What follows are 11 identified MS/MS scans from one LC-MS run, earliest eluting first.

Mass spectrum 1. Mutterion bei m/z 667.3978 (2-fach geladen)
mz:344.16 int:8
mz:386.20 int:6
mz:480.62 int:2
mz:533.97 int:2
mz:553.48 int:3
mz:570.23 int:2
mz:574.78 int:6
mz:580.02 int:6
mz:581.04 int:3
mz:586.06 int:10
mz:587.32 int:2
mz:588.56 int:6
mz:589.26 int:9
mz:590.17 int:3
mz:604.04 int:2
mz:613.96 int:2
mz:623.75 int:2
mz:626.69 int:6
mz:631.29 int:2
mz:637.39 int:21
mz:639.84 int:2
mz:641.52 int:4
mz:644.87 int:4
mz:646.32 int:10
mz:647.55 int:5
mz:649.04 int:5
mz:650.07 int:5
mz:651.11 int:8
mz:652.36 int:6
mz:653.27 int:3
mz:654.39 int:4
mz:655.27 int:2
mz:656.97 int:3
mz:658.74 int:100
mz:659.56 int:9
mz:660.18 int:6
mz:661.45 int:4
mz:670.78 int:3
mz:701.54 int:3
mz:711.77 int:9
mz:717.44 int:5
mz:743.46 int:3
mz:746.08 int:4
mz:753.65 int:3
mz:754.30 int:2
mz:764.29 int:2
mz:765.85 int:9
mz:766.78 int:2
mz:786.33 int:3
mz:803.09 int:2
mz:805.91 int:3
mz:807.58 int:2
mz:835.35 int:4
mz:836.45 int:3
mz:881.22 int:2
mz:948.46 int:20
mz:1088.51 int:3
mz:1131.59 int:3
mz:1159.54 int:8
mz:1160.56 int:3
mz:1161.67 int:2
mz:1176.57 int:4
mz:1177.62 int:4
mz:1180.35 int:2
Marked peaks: 386.20 -> b1; 570.23 -> b3; 641.52 -> a4; 652.36 -> b4-NH3; 653.27 -> b4-NH3 iso1; 658.74 -> p-H2O²⁺; 835.35 -> y8; 836.45 -> y8 iso1; 948.46 -> y9; 1088.51 -> b8; 1159.54 -> b9; 1160.56 -> b9 iso1
Best match: (tmt)-RLAVYQAGAR (confidence 95%)
Explained intensity: 40%

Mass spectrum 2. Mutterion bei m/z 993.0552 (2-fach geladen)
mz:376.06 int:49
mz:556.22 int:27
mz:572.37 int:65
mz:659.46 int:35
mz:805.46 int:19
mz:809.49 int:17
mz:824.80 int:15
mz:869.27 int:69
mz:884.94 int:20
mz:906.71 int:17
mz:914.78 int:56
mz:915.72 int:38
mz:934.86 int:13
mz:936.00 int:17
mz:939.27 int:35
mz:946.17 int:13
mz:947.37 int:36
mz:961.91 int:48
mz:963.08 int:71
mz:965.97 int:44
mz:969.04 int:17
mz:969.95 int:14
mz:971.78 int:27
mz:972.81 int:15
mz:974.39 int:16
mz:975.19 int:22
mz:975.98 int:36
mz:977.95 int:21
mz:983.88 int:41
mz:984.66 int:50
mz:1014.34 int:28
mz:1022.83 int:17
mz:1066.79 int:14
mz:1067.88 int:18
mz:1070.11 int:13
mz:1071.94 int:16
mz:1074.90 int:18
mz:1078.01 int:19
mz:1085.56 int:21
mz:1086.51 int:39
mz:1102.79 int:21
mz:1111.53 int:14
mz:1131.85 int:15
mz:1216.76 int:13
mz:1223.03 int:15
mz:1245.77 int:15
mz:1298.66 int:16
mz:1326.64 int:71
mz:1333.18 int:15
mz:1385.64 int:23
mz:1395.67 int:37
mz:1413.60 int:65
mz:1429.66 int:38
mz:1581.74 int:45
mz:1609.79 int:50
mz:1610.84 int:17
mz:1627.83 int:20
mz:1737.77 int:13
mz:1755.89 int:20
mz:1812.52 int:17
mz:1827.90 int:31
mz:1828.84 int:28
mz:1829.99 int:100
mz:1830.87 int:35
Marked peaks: 376.06 -> y1; 556.22 -> b3 or b8²⁺; 572.37 -> y3; 659.46 -> y4; 805.46 -> b13²⁺; 983.88 -> p-H2O²⁺; 1085.56 -> y8; 1111.53 -> b8; 1245.77 -> y9; 1298.66 -> a10; 1326.64 -> b10; 1385.64 -> a11; 1395.67 -> b11-H2O; 1413.60 -> b11; 1429.66 -> y11; 1609.79 -> b13; 1610.84 -> b13 iso1
Best match: (tmt)-GLRPSC(cam)PNSQSPVK(tmt) (confidence 99%)
Explained intensity: 32%

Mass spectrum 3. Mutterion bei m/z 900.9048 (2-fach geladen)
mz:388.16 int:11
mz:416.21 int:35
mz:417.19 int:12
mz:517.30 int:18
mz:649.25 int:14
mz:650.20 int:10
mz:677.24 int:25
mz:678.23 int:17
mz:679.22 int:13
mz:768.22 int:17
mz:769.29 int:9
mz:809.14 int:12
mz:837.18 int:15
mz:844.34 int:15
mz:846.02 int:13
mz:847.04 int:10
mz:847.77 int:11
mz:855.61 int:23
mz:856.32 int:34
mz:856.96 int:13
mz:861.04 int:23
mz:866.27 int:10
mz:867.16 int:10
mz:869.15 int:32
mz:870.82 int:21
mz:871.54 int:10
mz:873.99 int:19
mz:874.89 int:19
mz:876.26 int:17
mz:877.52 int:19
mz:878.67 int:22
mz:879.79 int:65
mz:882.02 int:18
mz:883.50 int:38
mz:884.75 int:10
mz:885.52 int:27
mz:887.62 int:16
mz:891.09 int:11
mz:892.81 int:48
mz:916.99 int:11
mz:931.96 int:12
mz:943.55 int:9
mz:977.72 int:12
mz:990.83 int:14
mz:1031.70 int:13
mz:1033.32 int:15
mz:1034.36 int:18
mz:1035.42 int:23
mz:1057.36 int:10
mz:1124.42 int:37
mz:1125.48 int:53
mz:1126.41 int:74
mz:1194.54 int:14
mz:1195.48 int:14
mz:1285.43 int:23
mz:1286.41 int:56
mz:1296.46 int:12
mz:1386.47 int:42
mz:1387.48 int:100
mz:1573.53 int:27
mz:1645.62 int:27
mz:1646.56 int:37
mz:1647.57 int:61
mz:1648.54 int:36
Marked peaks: 388.16 -> a1; 416.21 -> b1; 417.19 -> b1 iso1; 517.30 -> b2; 649.25 -> a3; 677.24 -> b3; 768.22 -> y7; 769.29 -> y7 iso1; 892.81 -> p-NH3²⁺; 1033.32 -> b6; 1124.42 -> y10
Best match: (tmt)-WTC(cam)PC(cam)VC(cam)TGSSTR (confidence 90%)
Explained intensity: 16%

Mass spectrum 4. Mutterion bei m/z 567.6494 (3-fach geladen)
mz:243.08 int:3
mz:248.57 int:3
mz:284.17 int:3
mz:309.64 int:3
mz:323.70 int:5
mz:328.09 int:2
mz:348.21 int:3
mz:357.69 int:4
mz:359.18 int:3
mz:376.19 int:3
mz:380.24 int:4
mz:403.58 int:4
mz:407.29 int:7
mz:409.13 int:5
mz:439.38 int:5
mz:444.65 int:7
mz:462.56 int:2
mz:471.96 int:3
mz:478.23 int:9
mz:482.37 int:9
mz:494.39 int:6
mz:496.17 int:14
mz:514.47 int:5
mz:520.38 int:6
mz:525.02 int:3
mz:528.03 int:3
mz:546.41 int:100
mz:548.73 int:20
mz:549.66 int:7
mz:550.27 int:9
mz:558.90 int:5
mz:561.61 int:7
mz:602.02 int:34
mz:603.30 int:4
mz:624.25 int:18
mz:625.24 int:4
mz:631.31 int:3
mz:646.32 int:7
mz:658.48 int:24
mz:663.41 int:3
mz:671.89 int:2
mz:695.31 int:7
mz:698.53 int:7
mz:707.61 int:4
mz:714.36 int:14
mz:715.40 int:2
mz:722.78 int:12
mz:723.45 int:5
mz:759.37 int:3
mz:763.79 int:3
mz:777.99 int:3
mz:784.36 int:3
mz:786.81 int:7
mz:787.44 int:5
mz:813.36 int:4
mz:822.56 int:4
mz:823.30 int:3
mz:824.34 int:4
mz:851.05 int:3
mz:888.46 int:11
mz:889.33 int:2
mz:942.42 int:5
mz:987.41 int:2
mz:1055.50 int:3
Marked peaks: 357.69 -> y6²⁺; 359.18 -> y3; 407.29 -> y7²⁺; 478.23 -> b2; 496.17 -> y4; 550.27 -> y5-NH3; 646.32 -> b4; 671.89 -> b10²⁺; 714.36 -> y6; 715.40 -> y6 iso1; 759.37 -> b5; 813.36 -> y7; 888.46 -> b6; 889.33 -> b6 iso1; 942.42 -> y8; 987.41 -> b7; 1055.50 -> y9
Best match: (tmt)-TM(ox)PALEVFAHALR (confidence 99%)
Explained intensity: 21%

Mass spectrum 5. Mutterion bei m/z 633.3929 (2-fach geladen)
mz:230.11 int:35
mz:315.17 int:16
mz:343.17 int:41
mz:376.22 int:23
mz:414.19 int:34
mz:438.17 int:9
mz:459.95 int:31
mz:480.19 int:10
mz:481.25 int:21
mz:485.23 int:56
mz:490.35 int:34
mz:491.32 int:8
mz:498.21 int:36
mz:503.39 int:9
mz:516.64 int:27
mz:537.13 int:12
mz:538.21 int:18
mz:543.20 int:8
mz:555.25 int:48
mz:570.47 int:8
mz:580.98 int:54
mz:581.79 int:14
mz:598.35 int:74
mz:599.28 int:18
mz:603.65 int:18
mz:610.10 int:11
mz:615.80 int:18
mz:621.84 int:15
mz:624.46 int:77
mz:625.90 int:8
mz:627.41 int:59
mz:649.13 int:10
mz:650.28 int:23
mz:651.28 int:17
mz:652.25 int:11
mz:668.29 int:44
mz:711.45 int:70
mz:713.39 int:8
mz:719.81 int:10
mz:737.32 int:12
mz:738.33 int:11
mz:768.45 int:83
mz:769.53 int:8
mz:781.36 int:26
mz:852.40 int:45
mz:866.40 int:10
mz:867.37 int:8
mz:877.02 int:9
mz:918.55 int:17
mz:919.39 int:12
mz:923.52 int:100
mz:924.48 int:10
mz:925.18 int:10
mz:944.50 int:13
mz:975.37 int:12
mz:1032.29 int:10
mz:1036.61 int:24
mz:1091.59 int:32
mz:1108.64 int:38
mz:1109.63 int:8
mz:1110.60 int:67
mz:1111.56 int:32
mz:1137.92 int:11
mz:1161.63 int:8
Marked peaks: 315.17 -> a1; 343.17 -> b1; 414.19 -> b2; 480.19 -> y4-H2O; 481.25 -> y4-NH3; 485.23 -> b3; 498.21 -> y4; 538.21 -> y5-NH3; 555.25 -> y5; 598.35 -> b4; 599.28 -> b4 iso1; 624.46 -> p-H2O²⁺; 650.28 -> y6-H2O; 668.29 -> y6; 711.45 -> b5; 768.45 -> b6; 769.53 -> b6 iso1; 781.36 -> y7; 852.40 -> y8; 923.52 -> y9; 924.48 -> y9 iso1; 944.50 -> b8-H2O; 1091.59 -> b9
Best match: (tmt)-LAALLGPPER (confidence 99%)
Explained intensity: 54%

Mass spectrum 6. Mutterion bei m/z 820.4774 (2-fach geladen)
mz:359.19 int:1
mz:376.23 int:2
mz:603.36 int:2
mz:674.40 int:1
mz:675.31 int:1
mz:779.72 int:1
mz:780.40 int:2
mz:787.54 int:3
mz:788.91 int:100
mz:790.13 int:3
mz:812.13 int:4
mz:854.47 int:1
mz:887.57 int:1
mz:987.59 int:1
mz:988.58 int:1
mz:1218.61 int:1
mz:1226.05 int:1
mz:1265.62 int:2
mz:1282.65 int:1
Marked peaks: 376.23 -> y1; 603.36 -> y3; 674.40 -> y4; 787.54 -> y5
Best match: (tmt)-EFM(ox)TVLANLK(tmt) (confidence 90%)
Explained intensity: 6%

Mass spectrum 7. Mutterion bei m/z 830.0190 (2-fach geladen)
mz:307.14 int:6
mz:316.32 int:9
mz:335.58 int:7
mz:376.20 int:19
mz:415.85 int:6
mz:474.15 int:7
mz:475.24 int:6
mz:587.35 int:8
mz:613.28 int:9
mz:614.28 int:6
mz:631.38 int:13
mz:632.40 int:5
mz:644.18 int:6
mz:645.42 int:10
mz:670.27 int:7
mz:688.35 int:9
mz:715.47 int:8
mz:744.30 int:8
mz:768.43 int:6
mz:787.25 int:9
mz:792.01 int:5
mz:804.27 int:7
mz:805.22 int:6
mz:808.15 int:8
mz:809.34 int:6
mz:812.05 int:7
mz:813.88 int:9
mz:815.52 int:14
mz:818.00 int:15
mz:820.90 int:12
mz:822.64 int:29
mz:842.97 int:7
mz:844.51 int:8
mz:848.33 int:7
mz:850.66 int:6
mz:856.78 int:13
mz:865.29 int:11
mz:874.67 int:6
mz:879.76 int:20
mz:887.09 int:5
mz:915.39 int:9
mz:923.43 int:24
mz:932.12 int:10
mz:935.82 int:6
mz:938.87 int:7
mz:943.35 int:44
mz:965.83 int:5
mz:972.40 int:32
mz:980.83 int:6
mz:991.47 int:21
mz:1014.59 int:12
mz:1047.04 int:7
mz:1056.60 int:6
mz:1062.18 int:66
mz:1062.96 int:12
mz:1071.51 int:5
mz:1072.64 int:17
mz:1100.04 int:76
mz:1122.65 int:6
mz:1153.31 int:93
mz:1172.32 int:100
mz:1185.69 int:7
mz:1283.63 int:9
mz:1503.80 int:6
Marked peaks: 376.20 -> y1; 474.15 -> b2; 587.35 -> b3; 645.42 -> y4; 715.47 -> b5; 815.52 -> y6; 820.90 -> p-H2O²⁺; 844.51 -> b6; 915.39 -> b7; 1014.59 -> b8; 1071.51 -> b9; 1072.64 -> y9; 1185.69 -> y10; 1283.63 -> b11
Best match: (tmt)-MLLGAEAVGLVK(tmt) (confidence 90%)
Explained intensity: 15%

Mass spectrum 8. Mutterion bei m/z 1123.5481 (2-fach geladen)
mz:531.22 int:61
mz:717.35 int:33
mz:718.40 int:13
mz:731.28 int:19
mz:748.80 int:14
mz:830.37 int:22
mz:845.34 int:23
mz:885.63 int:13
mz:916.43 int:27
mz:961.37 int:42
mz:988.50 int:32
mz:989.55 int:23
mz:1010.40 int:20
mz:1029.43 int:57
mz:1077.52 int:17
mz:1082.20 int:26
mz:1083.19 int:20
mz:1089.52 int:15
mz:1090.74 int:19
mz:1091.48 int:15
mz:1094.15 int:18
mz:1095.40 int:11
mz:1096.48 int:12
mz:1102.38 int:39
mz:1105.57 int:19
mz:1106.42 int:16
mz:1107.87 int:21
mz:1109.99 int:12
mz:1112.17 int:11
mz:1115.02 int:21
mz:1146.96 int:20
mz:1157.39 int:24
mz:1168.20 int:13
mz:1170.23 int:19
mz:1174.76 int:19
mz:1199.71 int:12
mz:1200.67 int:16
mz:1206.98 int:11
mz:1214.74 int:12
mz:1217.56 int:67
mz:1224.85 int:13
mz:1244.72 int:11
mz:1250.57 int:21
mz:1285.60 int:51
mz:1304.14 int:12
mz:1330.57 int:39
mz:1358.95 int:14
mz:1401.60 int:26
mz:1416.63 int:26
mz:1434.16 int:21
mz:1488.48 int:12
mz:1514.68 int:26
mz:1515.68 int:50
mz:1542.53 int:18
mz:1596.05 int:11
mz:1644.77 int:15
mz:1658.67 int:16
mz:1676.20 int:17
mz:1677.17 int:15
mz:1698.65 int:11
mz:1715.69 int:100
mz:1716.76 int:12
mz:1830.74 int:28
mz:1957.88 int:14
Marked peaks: 531.22 -> b2; 731.28 -> b4; 830.37 -> y8; 845.34 -> b5; 916.43 -> b6; 961.37 -> y9; 1029.43 -> b7; 1089.52 -> y10; 1157.39 -> b8; 1217.56 -> y11; 1285.60 -> b9; 1330.57 -> y12; 1401.60 -> y13; 1416.63 -> b10; 1515.68 -> y14; 1644.77 -> y15; 1658.67 -> b13; 1715.69 -> y16; 1716.76 -> y16 iso1; 1830.74 -> y17; 1957.88 -> b15
Best match: (tmt)-WDAENAIQQMGGQWLGGR (confidence 99%)
Explained intensity: 49%

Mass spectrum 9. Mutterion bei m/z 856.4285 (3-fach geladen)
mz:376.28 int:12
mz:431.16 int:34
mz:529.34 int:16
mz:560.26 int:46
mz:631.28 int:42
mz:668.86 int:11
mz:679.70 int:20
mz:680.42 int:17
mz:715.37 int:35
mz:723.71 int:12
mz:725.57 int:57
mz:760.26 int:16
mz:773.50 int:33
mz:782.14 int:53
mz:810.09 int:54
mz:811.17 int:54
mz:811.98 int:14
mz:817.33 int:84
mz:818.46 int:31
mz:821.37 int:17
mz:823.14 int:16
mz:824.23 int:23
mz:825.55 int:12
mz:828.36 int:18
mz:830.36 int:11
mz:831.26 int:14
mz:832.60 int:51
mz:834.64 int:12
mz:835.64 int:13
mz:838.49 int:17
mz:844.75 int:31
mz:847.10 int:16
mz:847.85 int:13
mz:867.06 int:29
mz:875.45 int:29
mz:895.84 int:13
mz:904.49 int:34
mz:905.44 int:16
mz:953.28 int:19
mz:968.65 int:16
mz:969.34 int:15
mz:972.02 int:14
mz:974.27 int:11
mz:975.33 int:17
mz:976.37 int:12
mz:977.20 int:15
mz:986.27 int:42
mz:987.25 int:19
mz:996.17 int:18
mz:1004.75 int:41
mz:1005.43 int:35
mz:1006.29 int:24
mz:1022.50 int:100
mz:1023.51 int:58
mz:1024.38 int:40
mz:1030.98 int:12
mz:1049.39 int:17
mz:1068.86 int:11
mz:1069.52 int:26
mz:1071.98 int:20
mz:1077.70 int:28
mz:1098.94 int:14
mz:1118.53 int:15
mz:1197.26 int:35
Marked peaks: 431.16 -> y3; 529.34 -> b3; 560.26 -> y4; 631.28 -> y5; 668.86 -> b10²⁺; 715.37 -> b5; 725.57 -> b11²⁺; 760.26 -> y6; 773.50 -> y14²⁺; 782.14 -> b12²⁺; 817.33 -> y7; 818.46 -> y7 iso1; 832.60 -> b13²⁺; 847.10 -> y15²⁺; 867.06 -> b14-H2O²⁺; 875.45 -> b6; 904.49 -> b15²⁺ or y8; 1004.75 -> b17²⁺; 1005.43 -> y9; 1006.29 -> y9 iso1; 1022.50 -> b7; 1023.51 -> b7 iso1; 1069.52 -> b18²⁺; 1118.53 -> y10; 1197.26 -> b20²⁺
Best match: (tmt)-SVLSVC(cam)FPGC(cam)LLTSGEAEQQR (confidence 99%)
Explained intensity: 56%

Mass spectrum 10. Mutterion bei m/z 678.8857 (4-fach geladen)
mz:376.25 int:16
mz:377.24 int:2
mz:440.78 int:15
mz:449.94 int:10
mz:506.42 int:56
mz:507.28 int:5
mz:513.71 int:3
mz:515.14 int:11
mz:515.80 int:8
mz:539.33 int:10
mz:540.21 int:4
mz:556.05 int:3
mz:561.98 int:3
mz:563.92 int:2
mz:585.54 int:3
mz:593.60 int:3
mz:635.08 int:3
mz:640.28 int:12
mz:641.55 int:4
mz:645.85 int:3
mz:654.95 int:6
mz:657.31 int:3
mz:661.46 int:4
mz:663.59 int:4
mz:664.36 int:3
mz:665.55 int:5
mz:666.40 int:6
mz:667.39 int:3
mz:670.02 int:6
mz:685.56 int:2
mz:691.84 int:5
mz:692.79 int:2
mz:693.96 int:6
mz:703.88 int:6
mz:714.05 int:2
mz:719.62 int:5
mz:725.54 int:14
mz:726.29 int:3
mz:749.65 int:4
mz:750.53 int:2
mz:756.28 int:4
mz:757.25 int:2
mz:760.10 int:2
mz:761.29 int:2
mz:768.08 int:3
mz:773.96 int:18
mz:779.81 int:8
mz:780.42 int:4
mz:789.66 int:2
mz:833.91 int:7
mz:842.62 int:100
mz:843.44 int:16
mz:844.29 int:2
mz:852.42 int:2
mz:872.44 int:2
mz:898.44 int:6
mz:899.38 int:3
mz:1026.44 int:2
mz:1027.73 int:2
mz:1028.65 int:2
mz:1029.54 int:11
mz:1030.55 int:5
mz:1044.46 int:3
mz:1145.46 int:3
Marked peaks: 376.25 -> y1; 377.24 -> y1 iso1; 506.42 -> b8-H2O²⁺; 539.33 -> y2; 540.21 -> y2 iso1; 640.28 -> y3; 693.96 -> y10²⁺; 842.62 -> y13²⁺; 1029.54 -> b8; 1030.55 -> b8 iso1
Best match: (tmt)-LGQSVTTIPTVGFNVETVTYK(tmt) (confidence 90%)
Explained intensity: 46%

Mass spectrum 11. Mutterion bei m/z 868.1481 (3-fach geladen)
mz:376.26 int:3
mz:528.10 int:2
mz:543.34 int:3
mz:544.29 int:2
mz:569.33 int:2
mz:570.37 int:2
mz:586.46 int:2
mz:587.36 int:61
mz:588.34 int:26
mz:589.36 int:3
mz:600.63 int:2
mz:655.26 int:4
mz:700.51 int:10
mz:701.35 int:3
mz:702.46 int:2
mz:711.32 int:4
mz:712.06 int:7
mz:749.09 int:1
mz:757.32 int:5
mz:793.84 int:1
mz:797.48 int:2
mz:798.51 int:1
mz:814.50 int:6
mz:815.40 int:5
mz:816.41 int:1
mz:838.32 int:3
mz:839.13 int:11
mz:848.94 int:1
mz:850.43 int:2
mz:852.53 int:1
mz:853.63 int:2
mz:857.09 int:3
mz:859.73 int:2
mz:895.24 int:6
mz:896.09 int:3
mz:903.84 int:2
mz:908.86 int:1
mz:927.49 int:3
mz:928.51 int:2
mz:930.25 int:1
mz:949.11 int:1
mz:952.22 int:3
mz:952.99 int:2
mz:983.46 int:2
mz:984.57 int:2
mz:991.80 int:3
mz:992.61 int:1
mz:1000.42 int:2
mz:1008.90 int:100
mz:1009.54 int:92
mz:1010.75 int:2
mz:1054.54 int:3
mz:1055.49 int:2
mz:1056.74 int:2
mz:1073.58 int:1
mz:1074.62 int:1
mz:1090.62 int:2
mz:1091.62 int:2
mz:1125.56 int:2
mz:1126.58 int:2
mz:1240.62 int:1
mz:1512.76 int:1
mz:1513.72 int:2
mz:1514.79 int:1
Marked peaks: 376.26 -> y1; 543.34 -> b3; 570.37 -> y3-NH3; 587.36 -> y3; 588.34 -> y3 iso1; 700.51 -> y4 or b11²⁺; 797.48 -> y5-NH3; 798.51 -> y5-NH3 iso1; 814.50 -> y5; 838.32 -> b13²⁺; 895.24 -> b14²⁺; 927.49 -> y6; 952.22 -> b15²⁺; 983.46 -> b7; 1008.90 -> b16²⁺; 1054.54 -> b8; 1055.49 -> b8 iso1; 1090.62 -> y7; 1125.56 -> b9; 1126.58 -> b9 iso1; 1512.76 -> b12
Best match: (tmt)-LTVPDDIAANC(cam)IYLNIPNK(tmt) (confidence 99%)
Explained intensity: 56%

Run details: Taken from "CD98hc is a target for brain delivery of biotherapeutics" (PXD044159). Organism of origin: Homo sapiens. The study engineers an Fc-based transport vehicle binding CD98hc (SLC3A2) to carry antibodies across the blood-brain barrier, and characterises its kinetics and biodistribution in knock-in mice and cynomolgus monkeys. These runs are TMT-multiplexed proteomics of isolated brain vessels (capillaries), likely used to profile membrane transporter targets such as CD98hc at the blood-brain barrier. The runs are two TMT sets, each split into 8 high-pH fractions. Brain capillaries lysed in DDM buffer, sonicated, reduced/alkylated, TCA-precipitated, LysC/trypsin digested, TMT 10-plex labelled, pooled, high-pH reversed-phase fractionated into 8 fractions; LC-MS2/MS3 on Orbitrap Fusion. Enzymatic digestion was performed using trypsin. Peptides were fragmented with CID and the spectra were recorded on Orbitrap Fusion. Expect fragment mass errors of up to 0.5 m/z.